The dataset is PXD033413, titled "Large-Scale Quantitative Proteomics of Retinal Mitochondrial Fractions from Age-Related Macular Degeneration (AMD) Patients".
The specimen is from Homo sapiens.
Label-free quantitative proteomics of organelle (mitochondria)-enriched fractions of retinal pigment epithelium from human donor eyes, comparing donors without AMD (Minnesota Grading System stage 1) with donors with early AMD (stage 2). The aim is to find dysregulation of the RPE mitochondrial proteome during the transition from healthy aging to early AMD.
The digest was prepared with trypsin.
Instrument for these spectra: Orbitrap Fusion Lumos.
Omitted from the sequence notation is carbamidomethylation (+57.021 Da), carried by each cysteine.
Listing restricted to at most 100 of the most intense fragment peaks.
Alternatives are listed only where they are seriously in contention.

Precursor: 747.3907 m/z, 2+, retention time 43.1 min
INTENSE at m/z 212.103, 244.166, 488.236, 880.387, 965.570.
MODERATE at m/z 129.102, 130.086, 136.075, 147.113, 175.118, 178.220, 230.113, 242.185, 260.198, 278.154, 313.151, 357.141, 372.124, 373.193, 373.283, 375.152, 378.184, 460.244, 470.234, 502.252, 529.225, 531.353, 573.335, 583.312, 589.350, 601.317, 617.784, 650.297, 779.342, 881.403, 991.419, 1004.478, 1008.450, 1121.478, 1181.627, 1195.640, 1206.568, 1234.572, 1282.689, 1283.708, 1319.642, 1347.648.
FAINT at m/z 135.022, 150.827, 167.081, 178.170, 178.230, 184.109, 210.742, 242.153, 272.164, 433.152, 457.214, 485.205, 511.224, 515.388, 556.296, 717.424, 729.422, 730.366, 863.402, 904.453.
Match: PNTSEPQHLLVMK
Reliability: secure
Alternatives: -
Chemical formula: C65H108N18O20S | Theoretical neutral mass: 1492.7708 Da | Bonds covered: 6 of 12 | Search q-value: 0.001 | Source protein: Sodium/potassium-transporting ATPase subunit alpha-1 (ATP1A1, P05023) | Species: Homo sapiens | Precursor neutral mass: 1492.767 Da | Stretches of unproven order: P1-N2, S4-E5, P6-L9, L10-V11
Explained peaks: 129.102 y1-H2O, 130.086 y1-NH3, 147.113 y1, 184.109 a2, 212.103 b2, 278.154 y2, 313.151 b3, 529.225 b5, 589.350 int PQHLL, 965.570 y8, 1004.478 b9, 1181.627 y10, 1282.689 y11